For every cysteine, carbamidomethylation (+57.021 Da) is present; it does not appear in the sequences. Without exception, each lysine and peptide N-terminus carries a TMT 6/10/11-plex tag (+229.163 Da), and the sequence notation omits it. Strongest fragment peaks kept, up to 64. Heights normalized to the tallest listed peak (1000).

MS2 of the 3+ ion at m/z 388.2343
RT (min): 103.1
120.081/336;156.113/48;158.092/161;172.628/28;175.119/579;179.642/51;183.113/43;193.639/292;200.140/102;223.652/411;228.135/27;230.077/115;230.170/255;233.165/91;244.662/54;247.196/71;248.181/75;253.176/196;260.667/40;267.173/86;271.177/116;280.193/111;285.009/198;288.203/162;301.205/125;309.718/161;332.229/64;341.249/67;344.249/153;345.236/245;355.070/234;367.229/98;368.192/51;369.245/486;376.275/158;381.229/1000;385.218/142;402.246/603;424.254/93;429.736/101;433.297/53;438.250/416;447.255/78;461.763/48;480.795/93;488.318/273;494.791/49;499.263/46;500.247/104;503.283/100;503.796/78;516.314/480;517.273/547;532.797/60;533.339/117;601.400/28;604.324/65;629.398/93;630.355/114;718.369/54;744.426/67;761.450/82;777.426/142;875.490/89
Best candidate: RFIDNLR (99%)
Matched intensity: 60%; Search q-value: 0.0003; Protein's organism: Homo sapiens; Residues whose order the peaks leave open: none
Fragment ions:
* 175.119 = y1+
* 288.203 = y2+
* 402.246 = y3+
* 517.273 = y4+
* 630.355 = y5+
* 777.426 = y6+
* 193.639 = b1++
* 533.339 = b2+
* 267.173 = b2++
* 761.450 = b4+
* 381.229 = b4++
* 875.490 = b5+
* 438.250 = b5++
* 494.791 = b6++
* 158.092 = y1-NH3+
* 271.177 = y2-NH3+
* 385.218 = y3-NH3+
* 499.263 = y4-H2O+
* 500.247 = y4-NH3+
* 516.314 = b2-NH3+
* 629.398 = b3-NH3+
* 744.426 = b4-NH3+
* 429.736 = b5-NH3++
* 200.140 = int. NL-CO
* 228.135 = int. NL
* 230.077 = int. DN
* 120.081 = imm(F)
* 230.170 = whole tag

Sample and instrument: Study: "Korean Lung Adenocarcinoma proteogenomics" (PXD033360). Sample: Homo sapiens. Experimental condition: material: lung tissue; clinical group: never-smoker lung adenocarcinoma without EGFR or ALK alteration; extract: tryptic peptides, high-pH reversed-phase fraction, global proteome; fraction: 10. The proteins were cleaved with trypsin. The instrument in this experiment was Q Exactive; ions were fragmented by HCD.